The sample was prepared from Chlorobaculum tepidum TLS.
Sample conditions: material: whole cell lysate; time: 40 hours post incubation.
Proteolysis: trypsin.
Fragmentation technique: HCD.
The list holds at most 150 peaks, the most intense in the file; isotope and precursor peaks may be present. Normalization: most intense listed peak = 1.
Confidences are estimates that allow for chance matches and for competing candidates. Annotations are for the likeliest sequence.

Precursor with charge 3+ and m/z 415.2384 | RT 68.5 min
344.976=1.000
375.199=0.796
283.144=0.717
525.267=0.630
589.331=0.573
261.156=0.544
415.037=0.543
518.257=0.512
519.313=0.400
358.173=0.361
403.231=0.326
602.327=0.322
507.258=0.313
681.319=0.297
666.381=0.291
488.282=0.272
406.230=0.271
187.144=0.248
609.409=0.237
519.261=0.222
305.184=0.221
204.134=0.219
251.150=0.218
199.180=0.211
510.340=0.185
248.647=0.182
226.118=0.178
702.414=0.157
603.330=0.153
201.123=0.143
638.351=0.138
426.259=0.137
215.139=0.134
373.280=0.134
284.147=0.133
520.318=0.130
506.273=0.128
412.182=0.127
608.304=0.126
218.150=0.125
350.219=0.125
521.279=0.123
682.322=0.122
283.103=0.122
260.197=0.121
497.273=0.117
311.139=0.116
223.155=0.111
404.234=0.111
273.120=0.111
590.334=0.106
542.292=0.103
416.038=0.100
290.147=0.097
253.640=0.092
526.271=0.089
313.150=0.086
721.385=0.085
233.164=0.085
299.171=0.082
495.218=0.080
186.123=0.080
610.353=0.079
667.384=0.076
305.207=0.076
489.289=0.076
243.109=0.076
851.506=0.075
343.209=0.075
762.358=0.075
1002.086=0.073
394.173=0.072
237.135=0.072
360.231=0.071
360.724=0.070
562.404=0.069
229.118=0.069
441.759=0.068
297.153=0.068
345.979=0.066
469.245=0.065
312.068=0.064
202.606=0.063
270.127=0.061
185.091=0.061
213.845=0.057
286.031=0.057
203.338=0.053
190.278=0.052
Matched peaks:
ion	m/z
y2	204.134
y3	261.156
y4	375.199
y5	488.282
y6	589.331
y7	702.414
b5	542.292
y2-H2O	186.123
y4-NH3	358.173
b3-H2O	283.103
b4-NH3	412.182
b5-NH3	525.267
b6-NH3	638.351
a3	273.120
y5 iso1	489.289
b5-NH3 iso1	526.271
y6 iso1	590.334
Candidate sequences:
* QGDKLITINGGK - 0.99
Mods: none; Elemental formula: C53H94N16O18; Calculated monoisotopic mass: 1242.6932 Da; Precursor mass error: +0.1 ppm; Matched intensity: 28%; Backbone bonds with an ion: 6 of 11; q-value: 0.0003; Source protein: Aminotransferase, class V (CT0070, Q8KG98); Species: Chlorobaculum tepidum; Neutral mass: 1242.693 Da
Likely interfering peptide: YFITSAK, charge 2, m/z 415.23; its peaks: y2 218.150, y3 305.184, b2 311.139, y4 406.230, y5 519.313, y6 666.381